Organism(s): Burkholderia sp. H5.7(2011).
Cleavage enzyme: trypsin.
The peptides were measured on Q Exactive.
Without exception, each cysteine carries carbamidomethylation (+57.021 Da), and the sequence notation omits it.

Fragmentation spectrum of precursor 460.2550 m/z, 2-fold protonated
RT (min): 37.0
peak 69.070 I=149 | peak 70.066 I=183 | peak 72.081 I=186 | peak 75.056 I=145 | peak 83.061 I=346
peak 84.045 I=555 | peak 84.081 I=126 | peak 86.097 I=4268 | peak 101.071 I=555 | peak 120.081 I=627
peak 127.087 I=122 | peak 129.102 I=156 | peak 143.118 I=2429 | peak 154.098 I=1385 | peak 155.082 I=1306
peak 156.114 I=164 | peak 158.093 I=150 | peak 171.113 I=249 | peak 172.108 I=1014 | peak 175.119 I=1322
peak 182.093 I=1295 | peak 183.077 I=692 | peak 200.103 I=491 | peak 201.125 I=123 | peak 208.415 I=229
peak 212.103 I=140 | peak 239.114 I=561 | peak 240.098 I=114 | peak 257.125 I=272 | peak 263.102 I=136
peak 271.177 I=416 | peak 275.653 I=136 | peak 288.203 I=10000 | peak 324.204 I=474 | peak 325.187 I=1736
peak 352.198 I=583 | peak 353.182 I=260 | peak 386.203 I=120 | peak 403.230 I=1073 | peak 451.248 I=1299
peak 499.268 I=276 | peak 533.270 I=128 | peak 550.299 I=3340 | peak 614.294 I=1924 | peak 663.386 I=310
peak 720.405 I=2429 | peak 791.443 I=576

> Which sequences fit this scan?
1. QAGIFDIR, secure

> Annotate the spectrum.
175.12 (y1+), 288.20 (y2+), 403.23 (y3+), 550.30 (y4+), 275.65 (y4++), 663.39 (y5+), 720.41 (y6+), 791.44 (y7+), 200.10 (b2+), 257.13 (b3+), 158.09 (y1-NH3+), 271.18 (y2-NH3+), 386.20 (y3-NH3+), 533.27 (y4-NH3+), 182.09 (b2-H2O+), 183.08 (b2-NH3+), 239.11 (b3-H2O+), 240.10 (b3-NH3+), 352.20 (b4-H2O+), 353.18 (b4-NH3+), 499.27 (b5-H2O+), 614.29 (b6-H2O+), 101.07 (a1+), 172.11 (a2+), 451.25 (prec-H2O++), 143.12 (GI-CO internal), 171.11 (GI internal), 263.10 (FD internal), 84.05 (immonium Q-NH3), 86.10 (immonium L/I), 120.08 (immonium F)

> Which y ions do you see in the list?
y1, y2, y3, y4, y5, y6 and y7.

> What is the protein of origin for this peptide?
Protein-export protein SecB (secB, A0AA89CI32, Burkholderia cepacia), residues 79 to 86; it is shared, with other genes numbering 1.

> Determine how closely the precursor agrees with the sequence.
By calculation the m/z is 460.2534, which means an error of +3.4 ppm.

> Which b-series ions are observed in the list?
b2 and b3.